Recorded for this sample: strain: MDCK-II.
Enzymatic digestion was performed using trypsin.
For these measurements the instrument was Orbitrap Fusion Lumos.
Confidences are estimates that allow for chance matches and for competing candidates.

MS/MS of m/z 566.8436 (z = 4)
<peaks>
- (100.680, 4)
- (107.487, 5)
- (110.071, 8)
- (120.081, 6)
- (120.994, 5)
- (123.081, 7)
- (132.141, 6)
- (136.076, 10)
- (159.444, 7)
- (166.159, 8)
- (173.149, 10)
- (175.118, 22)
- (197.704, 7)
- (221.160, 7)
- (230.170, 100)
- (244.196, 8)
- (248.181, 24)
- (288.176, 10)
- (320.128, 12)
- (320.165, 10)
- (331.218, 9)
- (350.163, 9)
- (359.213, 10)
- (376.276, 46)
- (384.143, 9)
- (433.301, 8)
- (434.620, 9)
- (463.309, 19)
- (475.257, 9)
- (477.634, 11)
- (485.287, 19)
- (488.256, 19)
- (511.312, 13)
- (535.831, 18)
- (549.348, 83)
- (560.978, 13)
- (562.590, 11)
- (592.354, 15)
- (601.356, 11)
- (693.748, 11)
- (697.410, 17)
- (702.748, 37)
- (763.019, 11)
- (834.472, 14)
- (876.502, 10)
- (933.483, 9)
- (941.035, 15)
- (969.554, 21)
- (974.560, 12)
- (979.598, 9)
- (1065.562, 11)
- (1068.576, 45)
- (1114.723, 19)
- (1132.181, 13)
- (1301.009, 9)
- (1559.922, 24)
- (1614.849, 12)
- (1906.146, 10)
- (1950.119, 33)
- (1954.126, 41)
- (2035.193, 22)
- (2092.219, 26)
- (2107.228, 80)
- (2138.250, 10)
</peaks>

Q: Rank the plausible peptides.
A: [+229.1629]-EEVK[+229.1629]K[+229.1629]EELESK[+229.1629] (firm)

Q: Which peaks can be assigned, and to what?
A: tag ion at 230.17; a1 at 331.22; b1 at 359.21; y1 at 376.28; b5(3+) at 434.62; y2 at 463.31; b6(3+) at 477.63; b2 at 488.26; precursor-NH3(4+) at 562.59; y3 at 592.35; b9(3+) at 601.36; y5 at 834.47; b7 at 1559.92; y10 at 1906.15